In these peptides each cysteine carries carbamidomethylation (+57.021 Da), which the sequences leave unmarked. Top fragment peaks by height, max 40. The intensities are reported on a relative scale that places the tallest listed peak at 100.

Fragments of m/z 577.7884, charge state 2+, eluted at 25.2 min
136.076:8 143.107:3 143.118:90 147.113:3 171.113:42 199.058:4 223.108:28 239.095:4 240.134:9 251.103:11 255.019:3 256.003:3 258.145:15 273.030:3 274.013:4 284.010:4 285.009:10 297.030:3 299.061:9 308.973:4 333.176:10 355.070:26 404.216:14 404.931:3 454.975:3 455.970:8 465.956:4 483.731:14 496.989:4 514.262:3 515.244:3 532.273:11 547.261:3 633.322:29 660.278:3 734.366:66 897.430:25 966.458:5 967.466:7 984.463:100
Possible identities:
- AVSYTTQAGEK - 99%
PTMs: none; Mass error: +0.6 ppm; Protein match: Trafficking protein particle complex subunit 13 (TRAPPC13, A5PLN9); Species: Homo sapiens; Observed mass: 1153.562 Da; Stretches of unproven order: A1-V2, G9-E10
Fragment ions: [(136.076, "imm Y"), (143.118, "a2"), (147.113, "y1"), (171.113, "b2"), (223.108, "SY-28 internal"), (240.134, "b3-18"), (251.103, "SY internal"), (258.145, "b3"), (333.176, "y3"), (404.216, "y4"), (483.731, "y9-18(2+)"), (514.262, "y5-18"), (515.244, "y5-17"), (532.273, "y5"), (633.322, "y6"), (734.366, "y7"), (897.430, "y8"), (966.458, "y9-18"), (984.463, "y9")]

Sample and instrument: The sample was sourced from Homo sapiens. The experiment used HCD for fragmentation.